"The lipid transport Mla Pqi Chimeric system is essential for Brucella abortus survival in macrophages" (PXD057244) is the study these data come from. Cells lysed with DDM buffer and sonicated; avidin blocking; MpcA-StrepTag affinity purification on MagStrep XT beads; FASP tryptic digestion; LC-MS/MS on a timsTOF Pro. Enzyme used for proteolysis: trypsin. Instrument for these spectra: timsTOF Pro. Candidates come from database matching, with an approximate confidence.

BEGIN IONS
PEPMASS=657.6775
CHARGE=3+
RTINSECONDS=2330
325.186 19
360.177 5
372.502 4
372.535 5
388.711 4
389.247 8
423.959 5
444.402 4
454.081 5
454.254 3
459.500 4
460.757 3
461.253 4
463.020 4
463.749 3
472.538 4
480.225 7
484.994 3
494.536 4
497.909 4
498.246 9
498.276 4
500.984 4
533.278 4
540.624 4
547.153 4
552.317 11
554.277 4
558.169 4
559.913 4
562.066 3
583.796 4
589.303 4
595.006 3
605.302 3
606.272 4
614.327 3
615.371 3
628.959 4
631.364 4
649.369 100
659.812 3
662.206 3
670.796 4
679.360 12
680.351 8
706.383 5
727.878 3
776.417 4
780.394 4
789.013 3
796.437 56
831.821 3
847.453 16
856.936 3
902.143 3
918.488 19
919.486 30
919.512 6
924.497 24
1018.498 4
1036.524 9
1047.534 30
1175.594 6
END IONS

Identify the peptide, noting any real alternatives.
AIHPM[+15.9949]LPAAEQFPYTIR (high, 99%)

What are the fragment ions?
- 325.186: y5²⁺
- 388.711: b7²⁺
- 389.247: y3
- 552.317: y4
- 554.277: y9-NH3²⁺
- 589.303: y10-H2O²⁺
- 631.364: y5-H2O
- 649.369: y5
- 679.360: b6
- 776.417: b7
- 796.437: y6
- 847.453: b8
- 918.488: b9
- 924.497: y7
- 1036.524: y8-NH3
- 1047.534: b10
- 1175.594: b11